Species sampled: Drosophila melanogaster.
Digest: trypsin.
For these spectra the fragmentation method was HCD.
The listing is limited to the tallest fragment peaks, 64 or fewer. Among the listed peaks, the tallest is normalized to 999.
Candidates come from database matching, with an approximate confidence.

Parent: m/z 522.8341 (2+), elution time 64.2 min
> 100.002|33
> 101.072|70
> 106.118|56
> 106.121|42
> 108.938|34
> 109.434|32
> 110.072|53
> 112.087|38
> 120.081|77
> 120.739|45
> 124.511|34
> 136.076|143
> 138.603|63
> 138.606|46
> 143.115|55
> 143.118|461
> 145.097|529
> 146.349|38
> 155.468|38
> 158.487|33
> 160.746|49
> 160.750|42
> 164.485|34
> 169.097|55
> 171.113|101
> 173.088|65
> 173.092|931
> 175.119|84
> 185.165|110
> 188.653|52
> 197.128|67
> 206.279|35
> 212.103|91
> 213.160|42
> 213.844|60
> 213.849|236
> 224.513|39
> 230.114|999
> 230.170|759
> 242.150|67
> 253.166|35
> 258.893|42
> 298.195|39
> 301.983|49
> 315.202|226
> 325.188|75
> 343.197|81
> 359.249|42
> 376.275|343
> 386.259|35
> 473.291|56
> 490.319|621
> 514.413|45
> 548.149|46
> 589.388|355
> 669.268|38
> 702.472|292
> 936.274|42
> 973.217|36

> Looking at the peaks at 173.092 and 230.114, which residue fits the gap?
gap=57.022; residue=glycine (G); residue mass=57.021

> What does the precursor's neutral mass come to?
(m/z − 1.00728) × 2 = 1043.654 Da.

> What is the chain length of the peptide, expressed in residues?
Peptide length = 8 residues.

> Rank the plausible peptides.
TAGILVNK[TMT6plex]
Certainty: almost certain, 99%

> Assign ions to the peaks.
- 143.118: internal GI-CO
- 145.097: a2
- 171.113: internal GI
- 173.092: b2
- 185.165: internal LV-CO
- 212.103: b3-H2O
- 213.160: internal LV
- 230.114: b3
- 230.170: intact tag
- 242.150: internal AGI
- 315.202: a4
- 325.188: b4-H2O
- 343.197: b4
- 359.249: y1-NH3
- 376.275: y1
- 473.291: y2-NH3
- 490.319: y2
- 589.388: y3
- 702.472: y4

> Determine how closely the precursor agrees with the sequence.
The calculated m/z is 522.8344, so the error is -0.5 ppm.

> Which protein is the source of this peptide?
Aluminum tubes, isoform G (alt, Q960Y8), residues 157 to 164.

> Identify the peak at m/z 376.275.
You are looking at y1 at m/z 376.275, which corresponds to the last residue (K), charge 1+.